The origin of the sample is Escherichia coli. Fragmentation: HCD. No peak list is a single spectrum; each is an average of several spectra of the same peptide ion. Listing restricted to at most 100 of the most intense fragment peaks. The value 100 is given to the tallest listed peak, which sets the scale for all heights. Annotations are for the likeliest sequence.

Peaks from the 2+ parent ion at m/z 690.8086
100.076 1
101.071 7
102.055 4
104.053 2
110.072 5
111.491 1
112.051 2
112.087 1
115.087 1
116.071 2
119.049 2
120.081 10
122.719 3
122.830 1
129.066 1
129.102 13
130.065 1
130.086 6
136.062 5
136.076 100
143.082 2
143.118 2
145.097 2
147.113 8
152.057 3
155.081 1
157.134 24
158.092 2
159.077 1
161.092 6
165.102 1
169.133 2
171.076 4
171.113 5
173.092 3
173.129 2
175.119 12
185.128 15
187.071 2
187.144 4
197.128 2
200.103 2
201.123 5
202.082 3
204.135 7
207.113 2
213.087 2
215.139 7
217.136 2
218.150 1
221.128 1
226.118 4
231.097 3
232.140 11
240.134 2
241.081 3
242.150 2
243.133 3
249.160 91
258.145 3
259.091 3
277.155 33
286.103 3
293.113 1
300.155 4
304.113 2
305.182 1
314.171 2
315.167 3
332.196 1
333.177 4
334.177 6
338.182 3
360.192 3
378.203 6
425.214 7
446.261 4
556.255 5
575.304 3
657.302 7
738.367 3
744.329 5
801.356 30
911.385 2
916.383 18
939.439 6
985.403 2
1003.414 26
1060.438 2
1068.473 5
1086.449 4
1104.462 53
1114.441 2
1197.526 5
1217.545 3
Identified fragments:
  175.119 y_1
  338.182 y_2
  425.214 y_3
  556.255 y_4
  657.302 y_5
  744.329 y_6
  801.356 y_7
  916.383 y_8
  1003.414 y_9
  1104.462 y_10
  1217.545 y_11
  277.155 b_2
  378.203 b_3
  158.092 y_1-NH3
  985.403 y_9-H2O
  1086.449 y_10-H2O
  360.192 b_3-H2O
  249.160 a_2
  187.144 internal LT-CO
  197.128 internal LT-H2O
  215.139 internal LT
  286.103 internal TSD-H2O
  304.113 internal TSD
  104.053 imm(M)
  112.087 imm(R-NH3)
  136.076 imm(Y)
Assignment: YLTSDGSTMSYR
Confidence: 0.99
Theoretical neutral mass: 1379.6027 Da
Species: Escherichia coli